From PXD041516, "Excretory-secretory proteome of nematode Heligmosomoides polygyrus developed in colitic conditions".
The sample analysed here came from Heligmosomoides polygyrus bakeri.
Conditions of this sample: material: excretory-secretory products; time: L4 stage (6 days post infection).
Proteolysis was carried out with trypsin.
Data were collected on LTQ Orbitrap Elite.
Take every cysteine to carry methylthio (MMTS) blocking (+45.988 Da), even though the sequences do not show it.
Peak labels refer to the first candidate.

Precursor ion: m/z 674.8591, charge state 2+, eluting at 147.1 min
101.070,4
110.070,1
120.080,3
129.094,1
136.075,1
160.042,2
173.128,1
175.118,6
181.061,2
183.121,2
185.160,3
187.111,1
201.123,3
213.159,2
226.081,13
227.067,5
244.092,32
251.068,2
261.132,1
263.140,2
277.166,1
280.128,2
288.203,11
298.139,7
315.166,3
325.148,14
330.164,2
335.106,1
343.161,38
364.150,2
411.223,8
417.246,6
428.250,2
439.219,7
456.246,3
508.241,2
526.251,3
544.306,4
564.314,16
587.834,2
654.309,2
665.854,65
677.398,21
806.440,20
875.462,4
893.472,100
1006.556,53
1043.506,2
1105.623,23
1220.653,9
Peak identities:
893.472,y_7
665.854,p-H2O++
1006.556,y_8
343.161,b_3
244.092,b_2
1105.623,y_9
677.398,y_5
806.440,y_6
564.314,y_4
325.148,b_3-H2O
226.081,b_2-H2O
288.203,y_2
1220.653,y_10
439.219,b_4-NH3
175.118,y_1
417.246,y_3
227.067,b_2-NH3
875.462,y_7-H2O
101.070,a_1
544.306,y_9-H2O++
315.166,a_3
526.251,b_5-NH3
456.246,b_4
201.123,int IS
120.080,immonium F
213.159,int VI
654.309,b_6-H2O
1043.506,b_9-H2O
330.164,int ISE
428.250,a_4
173.128,int IS-CO
Proposed sequence: QDVISELFELR
ID confidence: 0.99
Mods: none | Theoretical neutral mass: 1347.7034 Da | Precursor mass error: +0.2 ppm | Share of listed intensity explained: 92% | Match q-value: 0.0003 | Protein: Secreted protein (HPBE_LOCUS21846, A0A183GH33) | Position in protein: 60-70 | Neutral mass: 1347.704 Da | Stretches of unproven order: none